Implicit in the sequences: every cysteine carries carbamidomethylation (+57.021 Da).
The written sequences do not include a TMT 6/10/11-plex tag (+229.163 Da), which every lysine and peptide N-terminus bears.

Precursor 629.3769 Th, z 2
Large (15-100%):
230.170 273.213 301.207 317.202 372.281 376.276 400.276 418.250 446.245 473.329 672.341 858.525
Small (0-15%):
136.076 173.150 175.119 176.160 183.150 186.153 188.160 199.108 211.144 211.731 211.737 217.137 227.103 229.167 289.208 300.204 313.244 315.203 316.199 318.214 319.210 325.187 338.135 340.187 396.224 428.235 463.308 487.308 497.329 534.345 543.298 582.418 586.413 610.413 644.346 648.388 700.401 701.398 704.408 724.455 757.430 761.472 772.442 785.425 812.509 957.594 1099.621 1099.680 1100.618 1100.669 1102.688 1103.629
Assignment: SEPEIPK (prob. 0.99)
PTMs: only the fixed ones; Precursor mass error: +0.8 ppm; Matched intensity: 48%; Cleavages seen: 6 of 6; Source protein: Adenylate kinase 2, mitochondrial (Ak2, Q9WTP6); Position in protein: 8-14; Protein's organism: Mus musculus; Cleavage: one end was not made by the enzyme
What each peak is: 376.28: y1 | 473.33: y2 | 586.41: y3 | 812.51: y5 | 317.20: b1 | 446.25: b2 | 543.30: b3 | 672.34: b4 | 785.43: b5 | 428.24: b2-H2O | 289.21: a1 | 418.25: a2 | 644.35: a4 | 757.43: a5 | 340.19: internal PEI | 230.17: intact tag

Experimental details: The specimen is from Mus musculus. Experimental condition: material: liver. The enzyme used for digestion was trypsin. Acquisition instrument: Q Exactive HF.